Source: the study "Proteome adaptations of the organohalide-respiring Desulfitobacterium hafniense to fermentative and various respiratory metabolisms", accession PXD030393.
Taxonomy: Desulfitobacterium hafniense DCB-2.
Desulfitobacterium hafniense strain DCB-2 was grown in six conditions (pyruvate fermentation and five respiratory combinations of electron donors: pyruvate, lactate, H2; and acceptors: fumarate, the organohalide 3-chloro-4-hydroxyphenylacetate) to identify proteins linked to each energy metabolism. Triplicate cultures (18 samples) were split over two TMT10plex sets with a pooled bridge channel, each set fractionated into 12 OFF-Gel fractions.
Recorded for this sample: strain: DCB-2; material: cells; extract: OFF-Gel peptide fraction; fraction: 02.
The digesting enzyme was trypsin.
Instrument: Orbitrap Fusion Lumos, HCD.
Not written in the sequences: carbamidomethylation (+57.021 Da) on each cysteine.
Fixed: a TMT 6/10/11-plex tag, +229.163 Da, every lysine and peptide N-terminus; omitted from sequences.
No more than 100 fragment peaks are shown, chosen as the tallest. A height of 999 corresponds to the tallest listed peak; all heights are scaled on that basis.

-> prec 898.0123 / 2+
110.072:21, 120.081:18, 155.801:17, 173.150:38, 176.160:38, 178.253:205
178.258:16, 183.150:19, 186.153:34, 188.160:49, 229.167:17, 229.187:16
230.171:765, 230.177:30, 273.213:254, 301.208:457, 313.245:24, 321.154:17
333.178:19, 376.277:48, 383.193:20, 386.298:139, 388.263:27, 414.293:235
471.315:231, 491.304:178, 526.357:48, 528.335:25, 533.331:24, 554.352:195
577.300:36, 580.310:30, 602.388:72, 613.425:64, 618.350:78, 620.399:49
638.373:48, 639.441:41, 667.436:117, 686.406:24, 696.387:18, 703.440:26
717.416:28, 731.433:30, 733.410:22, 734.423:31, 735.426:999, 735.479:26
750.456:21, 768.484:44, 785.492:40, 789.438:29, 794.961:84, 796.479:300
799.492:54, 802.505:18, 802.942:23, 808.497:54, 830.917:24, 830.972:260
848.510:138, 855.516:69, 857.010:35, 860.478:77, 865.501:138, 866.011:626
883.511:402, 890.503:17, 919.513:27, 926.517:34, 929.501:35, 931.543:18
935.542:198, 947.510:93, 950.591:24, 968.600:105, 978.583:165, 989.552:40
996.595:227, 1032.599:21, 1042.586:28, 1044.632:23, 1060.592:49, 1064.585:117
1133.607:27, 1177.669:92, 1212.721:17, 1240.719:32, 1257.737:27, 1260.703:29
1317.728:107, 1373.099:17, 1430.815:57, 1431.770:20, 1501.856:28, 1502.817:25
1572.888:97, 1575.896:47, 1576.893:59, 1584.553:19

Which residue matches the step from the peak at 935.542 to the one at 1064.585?
A gap of 129.043 fits glutamate (E), residue mass 129.043.

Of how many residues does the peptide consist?
12 amino acid residues.

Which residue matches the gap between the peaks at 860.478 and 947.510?
Here the gap is 87.032, a match for serine (S) with its residue mass of 87.032.

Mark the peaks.
120.081 (imm(F)), 230.171 (intact tag), 273.213 (a1), 301.208 (b1), 386.298 (a2), 414.293 (b2), 471.315 (b3), 491.304 (y2), 554.352 (b4-CH4SO), 602.388 (internal-PFK), 618.350 (b4), 638.373 (y3), 667.436 (b5-CH4SO), 703.440 (a5), 717.416 (y4-H2O), 731.433 (b5), 735.426 (y4), 796.479 (b6-CH4SO), 848.510 (y5), 860.478 (b6), 866.011 (p-CH4SO^2), 883.511 (b7-CH4SO), 919.513 (a7), 929.501 (b7-H2O), 935.542 (y6), 947.510 (b7), 996.595 (b8-CH4SO), 1032.599 (a8), 1042.586 (b8-H2O), 1060.592 (b8), 1064.585 (y7), 1177.669 (y8), 1240.719 (b10-CH4SO), 1260.703 (y9-CH4SO), 1317.728 (y10-CH4SO), 1430.815 (y11-CH4SO)

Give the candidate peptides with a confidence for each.
ALGM(ox)LESLPFKD (99%)

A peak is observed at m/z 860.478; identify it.
That peak, m/z 860.478, is b6: the first 6 residues (ALGMLE), charge 1+.

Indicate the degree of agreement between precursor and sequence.
The calculated m/z comes out at 898.0074, for an error of +5.4 ppm.

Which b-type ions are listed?
b1, b2, b3, b4, b5, b6, b7 and b8.